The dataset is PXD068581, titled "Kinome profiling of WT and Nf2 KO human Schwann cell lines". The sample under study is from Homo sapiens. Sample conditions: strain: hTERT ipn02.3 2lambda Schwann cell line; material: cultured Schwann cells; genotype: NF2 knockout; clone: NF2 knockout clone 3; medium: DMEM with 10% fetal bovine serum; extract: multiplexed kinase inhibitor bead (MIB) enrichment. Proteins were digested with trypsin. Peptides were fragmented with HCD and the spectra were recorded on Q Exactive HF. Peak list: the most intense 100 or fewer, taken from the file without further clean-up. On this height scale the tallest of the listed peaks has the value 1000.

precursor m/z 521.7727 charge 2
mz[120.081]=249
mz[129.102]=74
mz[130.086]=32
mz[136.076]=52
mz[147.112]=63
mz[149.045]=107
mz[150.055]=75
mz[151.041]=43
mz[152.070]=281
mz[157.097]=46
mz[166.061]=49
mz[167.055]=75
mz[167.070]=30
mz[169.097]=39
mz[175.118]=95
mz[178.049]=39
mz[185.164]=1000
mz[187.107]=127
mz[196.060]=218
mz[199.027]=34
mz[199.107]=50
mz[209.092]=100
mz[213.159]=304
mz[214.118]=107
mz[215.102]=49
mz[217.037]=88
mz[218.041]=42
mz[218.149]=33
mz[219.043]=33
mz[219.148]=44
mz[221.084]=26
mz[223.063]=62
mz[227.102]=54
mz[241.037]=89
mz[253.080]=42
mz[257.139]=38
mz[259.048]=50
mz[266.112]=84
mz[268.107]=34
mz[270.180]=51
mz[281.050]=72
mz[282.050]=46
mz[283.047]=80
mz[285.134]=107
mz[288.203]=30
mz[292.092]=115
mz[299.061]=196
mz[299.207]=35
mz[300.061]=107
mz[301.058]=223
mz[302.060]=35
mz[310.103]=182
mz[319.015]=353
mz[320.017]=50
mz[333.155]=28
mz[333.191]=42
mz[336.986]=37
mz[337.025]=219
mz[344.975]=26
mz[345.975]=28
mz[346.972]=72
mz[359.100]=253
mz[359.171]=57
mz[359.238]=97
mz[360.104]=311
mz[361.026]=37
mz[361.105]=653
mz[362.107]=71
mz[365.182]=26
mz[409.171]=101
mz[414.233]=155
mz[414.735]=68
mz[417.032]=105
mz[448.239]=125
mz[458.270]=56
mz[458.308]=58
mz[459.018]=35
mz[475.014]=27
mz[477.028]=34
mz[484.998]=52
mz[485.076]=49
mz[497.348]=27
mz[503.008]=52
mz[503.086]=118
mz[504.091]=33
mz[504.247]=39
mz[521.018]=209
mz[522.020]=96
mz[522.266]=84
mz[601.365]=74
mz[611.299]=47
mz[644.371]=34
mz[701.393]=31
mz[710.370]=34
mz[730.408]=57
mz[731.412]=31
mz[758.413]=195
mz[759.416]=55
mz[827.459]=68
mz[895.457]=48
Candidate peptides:
1) FHNELNLR, 0.90
Elemental formula: C46H71N15O13 | Calculated mass: 1041.5356 Da | Mass error: -4.5 ppm | Backbone bonds with an ion: 5 of 7 | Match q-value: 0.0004 | Protein match: Importin-8 (IPO8, O15397) | Residues: 489-496 | Organism: Homo sapiens | Residues whose order the peaks leave open: E4-N6
Fragment assignments:
* 120.08 = imm F
* 175.12 = y1
* 257.14 = a2
* 285.13 = b2
* 288.20 = y2
* 448.24 = y7(2+)
* 644.37 = y5
* 758.41 = y6
* 759.42 = y6 iso1